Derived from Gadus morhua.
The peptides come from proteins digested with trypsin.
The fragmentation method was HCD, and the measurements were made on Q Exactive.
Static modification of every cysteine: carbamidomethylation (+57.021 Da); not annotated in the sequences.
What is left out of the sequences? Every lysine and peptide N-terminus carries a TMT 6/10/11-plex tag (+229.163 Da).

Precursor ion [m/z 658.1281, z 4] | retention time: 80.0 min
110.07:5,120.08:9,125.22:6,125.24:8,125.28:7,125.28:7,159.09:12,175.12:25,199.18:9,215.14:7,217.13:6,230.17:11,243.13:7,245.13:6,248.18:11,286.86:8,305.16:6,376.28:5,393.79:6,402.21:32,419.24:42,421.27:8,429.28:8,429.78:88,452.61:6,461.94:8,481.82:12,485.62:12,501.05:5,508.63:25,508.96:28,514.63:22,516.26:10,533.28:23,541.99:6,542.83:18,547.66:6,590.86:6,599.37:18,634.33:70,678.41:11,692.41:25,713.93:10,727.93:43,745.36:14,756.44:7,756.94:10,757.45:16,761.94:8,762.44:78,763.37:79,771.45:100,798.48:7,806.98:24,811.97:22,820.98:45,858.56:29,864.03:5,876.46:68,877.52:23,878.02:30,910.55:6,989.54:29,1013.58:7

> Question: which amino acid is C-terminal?
R = arginine.

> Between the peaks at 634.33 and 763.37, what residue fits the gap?
Here the gap is 129.04, a match for glutamate (E) with its residue mass of 129.04.

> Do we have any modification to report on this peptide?
No, none.

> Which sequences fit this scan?
RKDPELWASVLLETNPFR (99%)

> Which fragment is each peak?
b9(2+) 771.45; b3(2+) 429.78; y6 763.37; b9-H2O(2+) 762.44; y5 634.33; y7 876.46; b10(2+) 820.98; b8(2+) 727.93; y3 419.24; y3-NH3 402.21; b11(2+) 13C 878.02; y8 989.54; b3 858.56; b7(2+) 692.41; y1 175.12; y4 533.28; b11(2+) 877.52; b10-H2O(2+) 811.97; b9(3+) 514.63; b6(2+) 599.37; b5(2+) 542.83; y6-H2O 745.36; b8(3+) 485.62; Imm-W 159.09; cleaved tag 230.17; y4-NH3 516.26; Imm-F 120.08; b3(3+) 286.86; b7(3+) 461.94; b3-NH3(2+) 421.27; internal EL-CO 215.14; internal EL 243.13; internal PF 245.13; y2-NH3 305.16; b10(3+) 547.66; internal PF-CO 217.13; b6-NH3(2+) 590.86